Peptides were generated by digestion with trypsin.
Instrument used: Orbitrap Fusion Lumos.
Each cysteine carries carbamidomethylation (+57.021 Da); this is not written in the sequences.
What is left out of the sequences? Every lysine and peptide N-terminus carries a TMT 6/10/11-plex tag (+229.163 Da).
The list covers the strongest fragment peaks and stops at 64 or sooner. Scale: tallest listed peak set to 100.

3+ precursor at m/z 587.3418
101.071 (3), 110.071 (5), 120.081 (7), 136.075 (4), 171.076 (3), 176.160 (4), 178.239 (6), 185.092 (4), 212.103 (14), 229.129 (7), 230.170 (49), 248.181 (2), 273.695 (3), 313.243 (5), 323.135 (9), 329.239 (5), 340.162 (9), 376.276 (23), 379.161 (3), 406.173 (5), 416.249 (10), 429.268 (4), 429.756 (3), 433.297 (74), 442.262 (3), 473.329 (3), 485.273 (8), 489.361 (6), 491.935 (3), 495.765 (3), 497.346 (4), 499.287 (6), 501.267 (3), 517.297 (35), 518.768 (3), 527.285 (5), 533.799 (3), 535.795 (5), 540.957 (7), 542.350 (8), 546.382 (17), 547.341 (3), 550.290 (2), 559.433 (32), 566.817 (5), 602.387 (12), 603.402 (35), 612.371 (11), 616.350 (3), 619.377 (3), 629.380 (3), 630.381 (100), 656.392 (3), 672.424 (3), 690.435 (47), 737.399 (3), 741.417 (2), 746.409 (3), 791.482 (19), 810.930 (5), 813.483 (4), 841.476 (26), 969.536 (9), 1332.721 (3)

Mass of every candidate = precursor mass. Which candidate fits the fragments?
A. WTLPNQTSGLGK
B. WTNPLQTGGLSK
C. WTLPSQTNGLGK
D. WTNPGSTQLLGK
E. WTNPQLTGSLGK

A

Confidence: near certain
Marked peaks: 101.071 imm. Q, 212.103 int. PN, 230.170 intact tag, 273.695 y3++, 340.162 int. PNQ, 376.276 y1, 416.249 b1, 433.297 y2, 499.287 b2-H2O, 517.297 b2, 546.382 y3, 602.387 a3, 603.402 y4, 612.371 b3-H2O, 630.381 b3, 672.424 y5-H2O, 690.435 y5, 791.482 y6, 813.483 a5, 841.476 b5, 969.536 b6